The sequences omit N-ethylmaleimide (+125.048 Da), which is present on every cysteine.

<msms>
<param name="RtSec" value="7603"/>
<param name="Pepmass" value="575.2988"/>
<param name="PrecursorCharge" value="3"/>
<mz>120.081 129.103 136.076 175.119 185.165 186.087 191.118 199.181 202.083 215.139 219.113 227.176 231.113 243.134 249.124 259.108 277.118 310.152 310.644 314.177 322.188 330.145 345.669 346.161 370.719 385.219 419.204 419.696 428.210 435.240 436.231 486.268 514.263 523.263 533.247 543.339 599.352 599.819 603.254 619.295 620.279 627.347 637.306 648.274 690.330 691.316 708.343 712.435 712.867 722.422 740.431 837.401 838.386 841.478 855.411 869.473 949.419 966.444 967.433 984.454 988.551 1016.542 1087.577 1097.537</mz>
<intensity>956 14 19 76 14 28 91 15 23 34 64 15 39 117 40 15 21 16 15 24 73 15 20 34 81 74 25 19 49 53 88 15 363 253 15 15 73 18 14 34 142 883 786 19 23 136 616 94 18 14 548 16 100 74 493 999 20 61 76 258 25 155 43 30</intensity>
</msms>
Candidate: RLDEILEFANSNFR [almost certain]
Mods: none; Share of listed intensity explained: 97%; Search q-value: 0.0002; Precursor neutral mass: 1722.875 Da; Order not shown by the fragments: R1-D3
Annotation:
ion	m/z
immonium F	120.081
y1	175.119
int. AN	186.087
int. FA-CO	191.118
int. IL-CO	199.181
int. NS	202.083
int. EI-CO	215.139
int. FA	219.113
int. IL	227.176
int. EI	243.134
b4-NH3^2	249.124
int. EF-H2O	259.108
int. EF	277.118
y5-H2O^2	310.152
y5-NH3^2	310.644
b5^2	314.177
y2	322.188
y6-H2O^2	345.669
y6-NH3^2	346.161
b6^2	370.719
b3	385.219
y3-NH3	419.204
y7-NH3^2	419.696
y7^2	428.210
b7^2	435.240
y3	436.231
a4	486.268
b4	514.263
y4	523.263
a5	599.352
y5-H2O	619.295
y5-NH3	620.279
b5	627.347
y5	637.306
y6-H2O	690.330
y6-NH3	691.316
y6	708.343
a6	712.435
b6-H2O	722.422
b6	740.431
y7-H2O	837.401
y7-NH3	838.386
a7	841.478
y7	855.411
b7	869.473
y8-H2O	966.444
y8-NH3	967.433
y8	984.454
a8	988.551
b8	1016.542
b9	1087.577
y9	1097.537

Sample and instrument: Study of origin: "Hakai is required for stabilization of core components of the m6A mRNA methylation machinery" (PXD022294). The sample originates from Drosophila melanogaster. Experimental condition: strain: S2R+; material: cells; silac mix: Hakai knockdown (heavy) vs lacZ control knockdown (light), forward. Digestion enzyme: trypsin. Acquisition details: instrument Q Exactive Plus, fragmentation HCD.